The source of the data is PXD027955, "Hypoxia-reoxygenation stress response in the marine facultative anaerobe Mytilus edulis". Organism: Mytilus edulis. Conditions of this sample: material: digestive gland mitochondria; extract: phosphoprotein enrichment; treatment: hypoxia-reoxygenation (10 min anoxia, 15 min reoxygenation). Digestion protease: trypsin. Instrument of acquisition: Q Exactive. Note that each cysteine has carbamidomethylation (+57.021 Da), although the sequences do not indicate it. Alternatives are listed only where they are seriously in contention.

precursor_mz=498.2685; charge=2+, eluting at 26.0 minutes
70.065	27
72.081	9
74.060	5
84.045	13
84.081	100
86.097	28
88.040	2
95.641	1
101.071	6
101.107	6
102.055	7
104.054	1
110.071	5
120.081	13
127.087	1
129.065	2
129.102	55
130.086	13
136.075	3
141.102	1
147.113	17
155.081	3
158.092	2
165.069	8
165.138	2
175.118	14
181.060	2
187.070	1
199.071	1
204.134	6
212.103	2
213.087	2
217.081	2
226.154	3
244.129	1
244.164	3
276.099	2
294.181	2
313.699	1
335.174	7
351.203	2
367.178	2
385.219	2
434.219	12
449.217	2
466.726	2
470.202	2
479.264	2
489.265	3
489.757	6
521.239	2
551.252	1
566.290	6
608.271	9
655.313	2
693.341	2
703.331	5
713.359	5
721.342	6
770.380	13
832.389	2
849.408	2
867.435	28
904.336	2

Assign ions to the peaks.
147.113 [y1+]; 294.181 [y2+]; 351.203 [y3+]; 479.264 [y4+]; 566.290 [y5+]; 713.359 [y6+]; 770.380 [y7+]; 867.435 [y8+]; 434.219 [y8++]; 226.154 [b2+]; 129.102 [y1-H2O+]; 130.086 [y1-NH3+]; 832.389 [b8-NH3+]; 101.107 [a1+]; 489.265 [precursor-H2O++]; 489.757 [precursor-NH3++]; 70.065 [imm(P)]; 84.045 [imm(Q-NH3)]; 84.081 [imm(K-NH3)]; 101.071 [imm(Q)]; 120.081 [imm(F)]

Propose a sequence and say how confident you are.
KPGFSQGFK
Match probability: 99%
Next best: none found

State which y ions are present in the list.
y1, y2, y3, y4, y5, y6, y7 and y8.

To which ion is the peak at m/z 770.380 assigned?
The peak at m/z 770.380 belongs to y7+, i.e. the last 7 residues (GFSQGFK), charge 1+.

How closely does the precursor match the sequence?
Theoretical m/z 498.2691; mass error -1.2 ppm.

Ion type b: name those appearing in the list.
b2.